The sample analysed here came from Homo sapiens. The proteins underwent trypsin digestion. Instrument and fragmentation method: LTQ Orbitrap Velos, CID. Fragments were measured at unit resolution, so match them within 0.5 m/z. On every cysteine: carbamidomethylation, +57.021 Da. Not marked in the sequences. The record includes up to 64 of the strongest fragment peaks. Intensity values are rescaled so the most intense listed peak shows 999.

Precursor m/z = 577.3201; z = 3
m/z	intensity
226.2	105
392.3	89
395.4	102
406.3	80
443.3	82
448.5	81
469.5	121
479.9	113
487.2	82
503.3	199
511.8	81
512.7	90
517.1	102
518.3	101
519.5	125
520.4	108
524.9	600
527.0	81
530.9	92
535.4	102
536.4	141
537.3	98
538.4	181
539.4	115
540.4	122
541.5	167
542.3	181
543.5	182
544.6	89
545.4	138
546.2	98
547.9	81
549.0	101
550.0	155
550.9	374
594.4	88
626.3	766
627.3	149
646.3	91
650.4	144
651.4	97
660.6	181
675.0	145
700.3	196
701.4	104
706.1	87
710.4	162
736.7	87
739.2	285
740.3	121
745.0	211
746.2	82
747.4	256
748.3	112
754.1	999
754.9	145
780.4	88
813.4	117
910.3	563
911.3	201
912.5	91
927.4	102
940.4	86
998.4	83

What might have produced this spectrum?
* SK[Label:13C(6)15N(2)]SVK[Label:13C(6)15N(2)]EDSNLTLQEK[Label:13C(6)15N(2)]: secure

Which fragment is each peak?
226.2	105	unknown
392.3	89	unknown
395.4	102	b7^2
406.3	80	unknown
443.3	82	unknown
448.5	81	unknown
469.5	121	unknown
479.9	113	unknown
487.2	82	unknown
503.3	199	unknown
511.8	81	unknown
512.7	90	unknown
517.1	102	unknown
518.3	101	unknown
519.5	125	unknown
520.4	108	unknown
524.9	600	y4
527.0	81	unknown
530.9	92	unknown
535.4	102	unknown
536.4	141	unknown
537.3	98	unknown
538.4	181	unknown
539.4	115	unknown
540.4	122	unknown
541.5	167	unknown
542.3	181	unknown
543.5	182	unknown
544.6	89	unknown
545.4	138	unknown
546.2	98	unknown
547.9	81	unknown
549.0	101	unknown
550.0	155	unknown
550.9	374	unknown
594.4	88	unknown
626.3	766	y5
627.3	149	y5 iso1
646.3	91	unknown
650.4	144	unknown
651.4	97	unknown
660.6	181	y11^2
675.0	145	unknown
700.3	196	unknown
701.4	104	unknown
706.1	87	unknown
710.4	162	y12^2
736.7	87	unknown
739.2	285	y6
740.3	121	y6 iso1
745.0	211	unknown
746.2	82	unknown
747.4	256	unknown
748.3	112	unknown
754.1	999	y13^2
754.9	145	unknown
780.4	88	unknown
813.4	117	unknown
910.3	563	unknown
911.3	201	unknown
912.5	91	unknown
927.4	102	unknown
940.4	86	y8
998.4	83	unknown

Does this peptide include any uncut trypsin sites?
Count: 0.

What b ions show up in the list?
b7.

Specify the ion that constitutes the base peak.
mz=754.1; ion=y13^2; description=the last 13 residues (SVKEDSNLTLQEK), charge 2+

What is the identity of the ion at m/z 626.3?
The identity of the m/z 626.3 peak is y5: the last 5 residues (TLQEK), charge 1+.